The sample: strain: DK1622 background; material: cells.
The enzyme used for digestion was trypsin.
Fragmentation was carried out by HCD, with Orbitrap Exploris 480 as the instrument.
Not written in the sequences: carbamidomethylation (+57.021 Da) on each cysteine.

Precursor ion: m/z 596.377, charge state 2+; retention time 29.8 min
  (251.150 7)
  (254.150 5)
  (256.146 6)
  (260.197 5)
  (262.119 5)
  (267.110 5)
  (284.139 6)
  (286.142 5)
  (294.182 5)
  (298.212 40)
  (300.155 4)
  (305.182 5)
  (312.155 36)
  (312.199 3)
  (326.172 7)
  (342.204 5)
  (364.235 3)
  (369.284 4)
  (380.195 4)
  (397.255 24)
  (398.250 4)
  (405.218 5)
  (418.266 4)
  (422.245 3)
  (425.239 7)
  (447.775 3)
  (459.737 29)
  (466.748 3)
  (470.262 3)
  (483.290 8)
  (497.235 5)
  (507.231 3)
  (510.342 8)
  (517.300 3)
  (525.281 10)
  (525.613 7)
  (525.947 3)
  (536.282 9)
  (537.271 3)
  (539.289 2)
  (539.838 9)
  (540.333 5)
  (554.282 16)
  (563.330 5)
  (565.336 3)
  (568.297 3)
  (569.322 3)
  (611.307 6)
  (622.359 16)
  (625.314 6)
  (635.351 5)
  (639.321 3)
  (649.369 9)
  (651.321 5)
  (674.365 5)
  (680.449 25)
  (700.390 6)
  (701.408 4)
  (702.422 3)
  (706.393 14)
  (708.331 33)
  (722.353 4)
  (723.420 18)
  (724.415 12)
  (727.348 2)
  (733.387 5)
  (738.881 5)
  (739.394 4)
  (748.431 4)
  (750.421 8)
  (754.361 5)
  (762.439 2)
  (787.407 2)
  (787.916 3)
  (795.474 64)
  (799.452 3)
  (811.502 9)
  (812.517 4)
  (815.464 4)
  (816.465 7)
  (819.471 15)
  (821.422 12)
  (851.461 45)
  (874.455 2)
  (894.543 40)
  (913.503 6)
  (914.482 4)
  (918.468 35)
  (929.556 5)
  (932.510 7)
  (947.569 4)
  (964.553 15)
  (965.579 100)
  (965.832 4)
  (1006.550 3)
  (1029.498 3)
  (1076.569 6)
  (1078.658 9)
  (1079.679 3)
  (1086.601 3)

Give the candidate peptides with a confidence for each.
LLAVDGLIHIK
How sure: 0.99

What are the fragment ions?
y2 = 260.197, int(AVD) = 286.142, b3 = 298.212, int(LIH) = 364.235, y3 = 397.255, y8(2+) = 447.775, y9(2+) = 483.290, y4 = 510.342, y10(2+) = 539.838, b6 = 569.322, y6 = 680.449, y7 = 795.474, y8 = 894.543, y9-H2O = 947.569, y9 = 965.579, y10 = 1078.658